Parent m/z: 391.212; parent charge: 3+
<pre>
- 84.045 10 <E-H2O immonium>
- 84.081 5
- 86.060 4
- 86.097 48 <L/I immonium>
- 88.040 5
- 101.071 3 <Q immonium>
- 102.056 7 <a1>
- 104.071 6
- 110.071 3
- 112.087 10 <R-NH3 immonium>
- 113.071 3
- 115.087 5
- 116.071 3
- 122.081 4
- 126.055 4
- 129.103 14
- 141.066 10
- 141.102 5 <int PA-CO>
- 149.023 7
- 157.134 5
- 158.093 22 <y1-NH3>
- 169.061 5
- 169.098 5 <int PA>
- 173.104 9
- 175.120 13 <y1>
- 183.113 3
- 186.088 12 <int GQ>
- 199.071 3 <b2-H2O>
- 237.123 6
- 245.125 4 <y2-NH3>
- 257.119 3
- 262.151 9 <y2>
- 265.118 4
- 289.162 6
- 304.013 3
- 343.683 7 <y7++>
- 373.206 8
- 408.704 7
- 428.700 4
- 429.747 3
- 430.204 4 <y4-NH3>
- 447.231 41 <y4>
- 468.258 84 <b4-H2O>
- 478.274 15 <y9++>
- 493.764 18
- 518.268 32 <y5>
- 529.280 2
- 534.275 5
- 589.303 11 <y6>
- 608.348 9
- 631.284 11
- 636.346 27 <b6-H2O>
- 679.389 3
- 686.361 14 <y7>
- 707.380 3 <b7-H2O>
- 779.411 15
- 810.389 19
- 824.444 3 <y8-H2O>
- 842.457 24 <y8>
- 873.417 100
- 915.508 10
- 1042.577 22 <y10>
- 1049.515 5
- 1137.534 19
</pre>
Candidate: ESLRPAAGQSR (almost certain, 99%)
Modifications: none
Bonds covered: 9 of 10
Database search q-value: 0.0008
Protein's organism: Homo sapiens

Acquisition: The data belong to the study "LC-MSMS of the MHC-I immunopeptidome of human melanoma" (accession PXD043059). Biological source: Homo sapiens. Sample details: extract: MHC class I immunoprecipitated peptides. There was no protease digestion in this experiment. The instrument used was orbitrap.